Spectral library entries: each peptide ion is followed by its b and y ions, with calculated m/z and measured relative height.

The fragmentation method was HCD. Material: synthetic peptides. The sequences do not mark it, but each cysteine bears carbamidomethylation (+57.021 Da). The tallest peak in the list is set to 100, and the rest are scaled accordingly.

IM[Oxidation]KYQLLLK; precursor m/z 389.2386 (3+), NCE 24
526.812:100 y(8)++
453.295:17 y(7)++
777.487:13 y(6)
147.113:11 y(1)
486.365:10 y(4)
373.281:9 y(3)
260.197:8 y(2)
793.428:7 b(6)
906.512:7 b(7)
397.217:5 b(6)++
680.344:4 b(5)
614.424:3 y(5)
261.127:3 b(2)
453.760:3 b(7)++
510.302:1 b(8)++
905.582:1 y(7)
340.675:1 b(5)++
243.686:1 y(4)++
552.285:1 b(4)
307.715:1 y(5)++
276.646:1 b(4)++
187.144:1 y(3)++
195.114:1 b(3)++

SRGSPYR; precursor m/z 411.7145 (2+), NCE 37
435.235:100 y(3)
175.119:95 y(1)
579.289:35 y(5)
388.194:32 b(4)
648.310:7 b(6)
522.267:4 y(4)
243.127:3 b(5)++
244.140:3 b(2)
338.182:2 y(2)

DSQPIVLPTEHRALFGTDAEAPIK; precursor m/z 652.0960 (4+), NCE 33
926.981:100 y(17)++
357.250:40 y(3)
1033.057:34 y(19)++
983.523:28 y(18)++
618.323:21 y(17)+++
428.287:20 y(4)
203.066:15 b(2)
147.113:14 y(1)
763.410:14 y(14)++
628.366:13 y(6)
878.455:11 y(16)++
759.086:10 y(21)+++
743.393:9 y(7)
331.125:7 b(3)
901.463:7 y(9)
557.329:6 y(5)
1089.599:6 y(20)++
827.931:4 y(15)++
656.018:4 y(18)+++
260.197:3 y(2)
844.441:2 y(8)
689.041:2 y(19)+++
726.735:2 y(20)+++

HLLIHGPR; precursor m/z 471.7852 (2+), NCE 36
692.420:100 y(6)
251.150:61 b(2)
805.504:57 y(7)
175.119:30 y(1)
579.336:26 y(5)
466.252:24 y(4)
364.234:17 b(3)
329.193:15 y(3)
272.172:6 y(2)
477.318:5 b(4)
233.630:3 y(4)++

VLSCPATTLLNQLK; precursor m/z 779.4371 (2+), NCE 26
1098.652:100 y(10)
549.830:32 y(10)++
1345.714:25 y(12)
629.845:24 y(11)++
213.160:23 b(2)
930.562:13 y(8)
829.514:9 y(7)
502.298:9 y(4)
460.222:9 b(4)
615.382:8 y(5)
300.192:8 b(3)
1001.599:7 y(9)
673.361:6 y(12)++
1258.682:6 y(11)
728.466:5 y(6)
729.903:4 y(13)++
147.113:4 y(1)
260.197:3 y(2)
628.312:2 b(6)
388.255:1 y(3)
729.360:1 b(7)

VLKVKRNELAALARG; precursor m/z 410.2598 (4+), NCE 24
303.178:100 y(3)
416.262:99 y(4)
487.299:81 y(5)
611.885:76 b(11)++
576.367:66 b(10)++
513.654:43 y(14)+++
558.336:28 y(6)
384.580:27 b(10)+++
540.848:26 b(9)++
475.960:25 y(13)+++
208.634:17 y(4)++
408.259:16 b(11)+++
360.901:15 b(9)+++
244.153:12 y(5)++
213.160:9 b(2)
484.306:7 b(8)++
649.389:5 y(12)++
232.140:3 y(2)
279.672:3 y(6)++
599.854:2 y(11)++
440.323:2 b(4)
433.261:2 y(12)+++
323.206:2 b(8)+++
668.427:1 b(12)++
341.255:1 b(3)
445.954:1 b(12)+++
152.092:1 y(3)++
400.239:1 y(11)+++

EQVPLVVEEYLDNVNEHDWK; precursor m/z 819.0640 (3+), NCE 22
1050.008:100 y(17)++
895.405:16 y(14)++
1099.542:15 y(18)++
258.108:15 b(2)
357.177:10 b(3)
944.939:10 y(15)++
845.871:6 y(13)++
1001.481:5 y(16)++
333.192:3 y(2)
1156.502:1 y(9)
716.828:1 y(11)++
147.113:1 y(1)
585.278:1 y(4)
448.219:1 y(3)

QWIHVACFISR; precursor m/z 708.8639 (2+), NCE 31
753.371:100 y(6)
989.499:89 y(8)
852.440:86 y(7)
495.253:47 y(8)++
1102.583:45 y(9)
315.145:26 b(2)
682.334:20 y(5)
175.119:19 y(1)
551.795:17 y(9)++
428.229:17 b(3)
565.288:8 b(4)
664.357:7 b(5)
522.303:7 y(4)
262.151:6 y(2)
644.835:3 y(10)++
735.394:2 b(6)
375.235:2 y(3)